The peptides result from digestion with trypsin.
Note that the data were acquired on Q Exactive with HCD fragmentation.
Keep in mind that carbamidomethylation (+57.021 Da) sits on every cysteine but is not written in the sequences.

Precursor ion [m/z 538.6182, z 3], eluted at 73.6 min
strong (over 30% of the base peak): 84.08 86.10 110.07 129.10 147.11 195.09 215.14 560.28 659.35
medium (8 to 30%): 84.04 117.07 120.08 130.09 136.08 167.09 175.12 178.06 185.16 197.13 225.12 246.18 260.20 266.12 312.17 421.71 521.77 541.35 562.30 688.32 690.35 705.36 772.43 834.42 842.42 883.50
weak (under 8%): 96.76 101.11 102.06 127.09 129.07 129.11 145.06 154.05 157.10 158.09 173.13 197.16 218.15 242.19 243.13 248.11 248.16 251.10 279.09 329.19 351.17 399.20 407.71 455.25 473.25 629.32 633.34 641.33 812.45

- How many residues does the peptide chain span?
  The peptide is 15 residues long.

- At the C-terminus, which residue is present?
  The residue is arginine (R).

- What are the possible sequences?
  1) KLDYGQHIVSGSPGR (99%)

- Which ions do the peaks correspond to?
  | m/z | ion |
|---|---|
| 175.12 | y1 |
| 329.19 | y3 |
| 473.25 | y5 |
| 560.28 | y6 |
| 659.35 | y7 |
| 772.43 | y8 |
| 455.25 | y9 2+ |
| 629.32 | y12 2+ |
| 242.19 | b2 |
| 705.36 | b6 |
| 421.71 | b7 2+ |
| 158.09 | y1-NH3 |
| 312.17 | y3-NH3 |
| 399.20 | y4-NH3 |
| 688.32 | b6-NH3 |
| 562.30 | b10-H2O 2+ |
| 101.11 | a1 |
| 117.07 | int(SG-CO) |
| 145.06 | int(SG) |
| 251.10 | int(DY-CO) |
| 266.12 | int(QH) |
| 279.09 | int(DY) |
| 84.04 | imm(Q-NH3) |
| 84.08 | imm(K-NH3) |
| 86.10 | imm(L/I) |
| 110.07 | imm(H) |
| 129.11 | imm(R) |
| 136.08 | imm(Y) |

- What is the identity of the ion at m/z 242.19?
  The ion at m/z 242.19 is b2, corresponding to the first 2 residues (KL), charge 1+.

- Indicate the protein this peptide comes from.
  RNA helicase (TRIADDRAFT_38398, B3SAG4, Trichoplax adhaerens), residues 142 to 156.

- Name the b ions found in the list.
  b2, b6 and b7.